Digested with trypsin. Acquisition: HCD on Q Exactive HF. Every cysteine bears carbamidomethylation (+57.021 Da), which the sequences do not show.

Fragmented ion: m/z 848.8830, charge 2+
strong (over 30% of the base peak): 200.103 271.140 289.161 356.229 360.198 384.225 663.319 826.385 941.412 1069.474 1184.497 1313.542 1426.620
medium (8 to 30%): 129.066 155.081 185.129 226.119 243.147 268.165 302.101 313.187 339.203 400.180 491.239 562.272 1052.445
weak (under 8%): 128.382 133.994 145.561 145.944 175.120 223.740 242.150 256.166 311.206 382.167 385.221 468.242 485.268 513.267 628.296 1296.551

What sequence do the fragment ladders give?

With m/z 848.8830 and charge 2+, the precursor has a neutral mass of 1695.751 Da.

Beginning at water plus a proton (19.018), read the y ions from the C-terminus:
y1 175.120: +156.102 = R
y 289.161: +114.041 = tentatively N, or G + G
y 360.198: +71.037 = A
y 491.239: +131.041 = M
y 562.272: +71.033 = A
y 663.319: +101.047 = T
y 826.385: +163.066 = Y
y 941.412: +115.027 = D
y 1069.474: +128.062 = Q
y 1184.497: +115.023 = D
y 1313.542: +129.045 = E
y 1426.620: +113.078 = L/I
From the final y ion to the full peptide (MH+): 270.14 = maybe N + R; order not shown

Reading the b ions from the N-terminus, with a proton (1.007) as the start:
b 129.066: +128.059 = maybe Q, or A + G; order not shown
b 200.103: +71.037 = A
b 271.140: +71.037 = A
b 384.225: +113.085 = L/I
b 513.267: +129.042 = E
b 628.296: +115.029 = D

These singly charged ions give only part of the sequence: <gap 128.059>AALEDQDYTAMA<gap 114.041>R. L = Leu or Ile.

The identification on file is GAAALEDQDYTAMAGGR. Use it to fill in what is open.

128.059: GA, 128.059 by calculation
114.041: GG, 114.043 by calculation
The whole peptide comes to 1695.752 Da, against 1695.751 measured.

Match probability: 99%
Fragment ions: 129.066 (b2), 175.120 (y1), 185.129 (AL internal), 200.103 (b3), 243.147 (a4), 256.166 (AAL internal), 271.140 (b4), 289.161 (y3), 356.229 (a5), 360.198 (y4), 384.225 (b5), 485.268 (a6), 491.239 (y5), 513.267 (b6), 562.272 (y6), 628.296 (b7), 663.319 (y7), 826.385 (y8), 941.412 (y9), 1052.445 (y10-NH3), 1069.474 (y10), 1184.497 (y11), 1313.542 (y12), 1426.620 (y13)